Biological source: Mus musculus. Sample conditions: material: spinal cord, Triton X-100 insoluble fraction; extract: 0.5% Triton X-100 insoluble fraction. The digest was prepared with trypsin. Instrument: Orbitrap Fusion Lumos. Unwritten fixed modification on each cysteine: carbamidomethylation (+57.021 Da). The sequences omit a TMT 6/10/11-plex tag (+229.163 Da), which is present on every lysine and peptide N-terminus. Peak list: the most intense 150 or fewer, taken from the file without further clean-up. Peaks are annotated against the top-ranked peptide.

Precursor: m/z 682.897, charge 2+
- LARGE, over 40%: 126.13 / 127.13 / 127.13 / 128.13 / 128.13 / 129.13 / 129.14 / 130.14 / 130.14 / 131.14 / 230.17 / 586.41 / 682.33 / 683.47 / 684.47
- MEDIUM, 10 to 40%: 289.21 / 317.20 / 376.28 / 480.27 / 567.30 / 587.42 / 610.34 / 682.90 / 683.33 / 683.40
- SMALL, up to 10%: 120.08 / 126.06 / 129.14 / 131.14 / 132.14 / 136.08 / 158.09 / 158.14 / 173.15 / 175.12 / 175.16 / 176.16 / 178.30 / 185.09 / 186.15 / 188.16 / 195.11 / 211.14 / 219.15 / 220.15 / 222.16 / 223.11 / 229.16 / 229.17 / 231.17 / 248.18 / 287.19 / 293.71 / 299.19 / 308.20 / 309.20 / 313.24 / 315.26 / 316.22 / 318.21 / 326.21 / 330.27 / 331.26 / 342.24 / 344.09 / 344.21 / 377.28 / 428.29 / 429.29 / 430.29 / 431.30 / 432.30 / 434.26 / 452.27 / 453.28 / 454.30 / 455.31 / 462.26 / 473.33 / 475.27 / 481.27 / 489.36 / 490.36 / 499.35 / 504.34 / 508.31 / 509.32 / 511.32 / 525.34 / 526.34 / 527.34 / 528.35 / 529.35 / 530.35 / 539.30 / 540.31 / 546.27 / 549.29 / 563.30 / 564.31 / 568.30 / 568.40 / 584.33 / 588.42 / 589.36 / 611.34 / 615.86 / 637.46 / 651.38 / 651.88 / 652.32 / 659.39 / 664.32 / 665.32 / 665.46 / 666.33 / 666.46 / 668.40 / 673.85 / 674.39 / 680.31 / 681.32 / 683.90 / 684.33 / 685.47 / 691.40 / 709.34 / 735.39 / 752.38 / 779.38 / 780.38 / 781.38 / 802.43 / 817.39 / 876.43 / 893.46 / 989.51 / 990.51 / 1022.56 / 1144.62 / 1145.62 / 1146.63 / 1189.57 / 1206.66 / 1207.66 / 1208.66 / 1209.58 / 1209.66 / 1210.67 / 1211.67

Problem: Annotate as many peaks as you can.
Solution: [(126.13, "tag reporter"), (127.13, "tag reporter"), (127.13, "tag reporter"), (128.13, "tag reporter"), (128.13, "tag reporter"), (129.13, "tag reporter"), (129.14, "tag reporter"), (129.14, "tag reporter"), (130.14, "tag reporter"), (130.14, "tag reporter"), (131.14, "tag reporter"), (131.14, "tag reporter"), (132.14, "tag reporter iso1"), (136.08, "imm Y"), (230.17, "whole tag"), (231.17, "whole tag iso1"), (289.21, "a1"), (308.20, "int. PPL"), (309.20, "int. PPL iso1"), (317.20, "b1"), (318.21, "b1 iso1"), (342.24, "y4²⁺"), (376.28, "y1"), (377.28, "y1 iso1"), (434.26, "y6-H2O²⁺"), (452.27, "a2"), (453.28, "a2 iso1"), (462.26, "b2-H2O"), (480.27, "b2"), (481.27, "b2 iso1"), (489.36, "y2"), (490.36, "y2 iso1"), (539.30, "a3"), (540.31, "a3 iso1"), (549.29, "b3-H2O"), (567.30, "b3"), (568.30, "b3 iso1"), (568.40, "y3-H2O"), (586.41, "y3"), (587.42, "y3 iso1"), (588.42, "y3 iso2"), (664.32, "b4-H2O"), (665.32, "b4-H2O iso1"), (665.46, "y4-H2O"), (666.33, "b4-H2O iso2"), (666.46, "y4-H2O iso1"), (682.90, "prec²⁺"), (683.40, "prec²⁺ iso1"), (683.90, "prec²⁺ iso2"), (779.38, "b5"), (876.43, "b6"), (989.51, "b7"), (990.51, "b7 iso1")]

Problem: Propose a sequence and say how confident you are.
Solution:
1) SYSDPPLK (secure, 99%)

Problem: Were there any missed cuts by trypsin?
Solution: Count: 0.

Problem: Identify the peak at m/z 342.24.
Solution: m/z 342.24 is labelled y4²⁺, which refers to the last 4 residues (PPLK), charge 2+.

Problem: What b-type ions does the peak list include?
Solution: b1, b2, b3, b5, b6 and b7.